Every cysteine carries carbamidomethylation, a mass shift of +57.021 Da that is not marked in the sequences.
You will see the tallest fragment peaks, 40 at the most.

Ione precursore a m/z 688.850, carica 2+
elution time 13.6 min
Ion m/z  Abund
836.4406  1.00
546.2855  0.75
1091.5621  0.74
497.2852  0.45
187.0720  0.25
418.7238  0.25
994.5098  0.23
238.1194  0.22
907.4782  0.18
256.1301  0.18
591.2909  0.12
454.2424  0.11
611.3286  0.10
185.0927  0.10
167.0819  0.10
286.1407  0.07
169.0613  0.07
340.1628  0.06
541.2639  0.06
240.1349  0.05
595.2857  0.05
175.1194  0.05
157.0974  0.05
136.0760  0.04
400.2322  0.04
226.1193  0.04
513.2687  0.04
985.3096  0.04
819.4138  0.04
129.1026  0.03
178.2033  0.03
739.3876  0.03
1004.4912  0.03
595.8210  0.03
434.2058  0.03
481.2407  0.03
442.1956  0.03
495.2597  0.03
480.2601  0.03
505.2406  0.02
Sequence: EGVPSAPQNPPQR
Match confidence: 99%
Chemical formula: C58H93N19O20 | Bonds covered: 10 of 12 | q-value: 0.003 | From protein: Histone-lysine N-methyltransferase SETD5 (SETD5, Q9C0A6) | Residues: 1051-1063 | Organism: Homo sapiens | Neutral mass: 1375.685 Da | Cleavage: one end was not made by the enzyme
Ions assigned: int(GV-CO) 129.1026, int(GV) 157.0974, int(PS-H2O) 167.0819, b2-H2O 169.0613, y1 175.1194, int(PS) 185.0927, b2 187.0720, int(PQ) 226.1193, int(PSA-H2O) 238.1194, int(PSA) 256.1301, b3 286.1407, int(PQN) 340.1628, y3 400.2322, y7++ 418.7238, y8++ 454.2424, y4-NH3 480.2601, int(PSAPQ) 481.2407, y4 497.2852, a6 513.2687, b6 541.2639, y10++ 546.2855, int(PSAPQN) 595.2857, y11++ 595.8210, y5 611.3286, y6 739.3876, y7-NH3 819.4138, y7 836.4406, y8 907.4782, y9 994.5098, y10 1091.5621

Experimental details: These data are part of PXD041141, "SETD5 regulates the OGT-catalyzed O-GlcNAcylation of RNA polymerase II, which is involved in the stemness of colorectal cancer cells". The sample was sourced from Homo sapiens. Experimental condition: material: cells; genotype: overexpression of Flag-tagged SETD5 and OGT; treatment: Thiamet-G (OGA inhibitor); extract: anti-FLAG immunoprecipitation, SETD5 gel band in-gel tryptic digest. enzyme=trypsin. Recorded with HCD fragmentation (instrument: Orbitrap Fusion Lumos).